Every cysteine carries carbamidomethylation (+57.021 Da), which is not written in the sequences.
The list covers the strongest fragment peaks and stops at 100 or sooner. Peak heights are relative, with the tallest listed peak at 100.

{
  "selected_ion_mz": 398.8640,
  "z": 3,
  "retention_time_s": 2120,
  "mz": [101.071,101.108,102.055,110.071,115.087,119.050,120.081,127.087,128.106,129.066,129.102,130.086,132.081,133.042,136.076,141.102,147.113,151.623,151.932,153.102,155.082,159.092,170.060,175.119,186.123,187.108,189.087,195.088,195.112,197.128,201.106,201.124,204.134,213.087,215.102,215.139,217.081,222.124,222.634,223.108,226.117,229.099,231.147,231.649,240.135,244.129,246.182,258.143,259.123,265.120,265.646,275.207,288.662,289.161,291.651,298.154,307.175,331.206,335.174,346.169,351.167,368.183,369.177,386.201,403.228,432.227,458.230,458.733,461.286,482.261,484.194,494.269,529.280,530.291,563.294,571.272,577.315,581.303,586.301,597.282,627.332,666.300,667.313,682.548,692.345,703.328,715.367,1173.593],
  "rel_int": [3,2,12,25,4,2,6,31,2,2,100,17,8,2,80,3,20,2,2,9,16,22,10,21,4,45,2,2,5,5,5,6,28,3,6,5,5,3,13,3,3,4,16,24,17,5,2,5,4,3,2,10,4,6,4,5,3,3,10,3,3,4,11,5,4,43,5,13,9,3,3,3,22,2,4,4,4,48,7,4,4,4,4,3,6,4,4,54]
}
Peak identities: 147.113 (y1) | 204.134 (y2) | 335.174 (y3) | 432.227 (y4) | 529.280 (y5) | 586.301 (y6) | 129.102 (y1-H2O) | 130.086 (y1-NH3) | 186.123 (y2-H2O) | 187.108 (y2-NH3) | 215.102 (b4-NH3 2+) | 101.108 (imm(K)) | 136.076 (imm(Y))
Candidate: TKDTYGPPMGK, 0.98
Formula: C52H83N13O17S | Matched intensity: 40% | Source protein: Dynein-1, subspecies f (Dhc98D, Q9VAV5) | Protein positions: 3062-3072 | Organism: Drosophila melanogaster | Order not fixed by the main ion series: T1-Y5

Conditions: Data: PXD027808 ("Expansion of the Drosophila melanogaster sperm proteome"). The sample originates from Drosophila melanogaster. Experimental condition: strain: w1118; material: sperm from seminal vesicles; time: 7 days old; medium: cornmeal medium. Peptides were produced with trypsin as the protease. For these measurements the instrument was Q Exactive.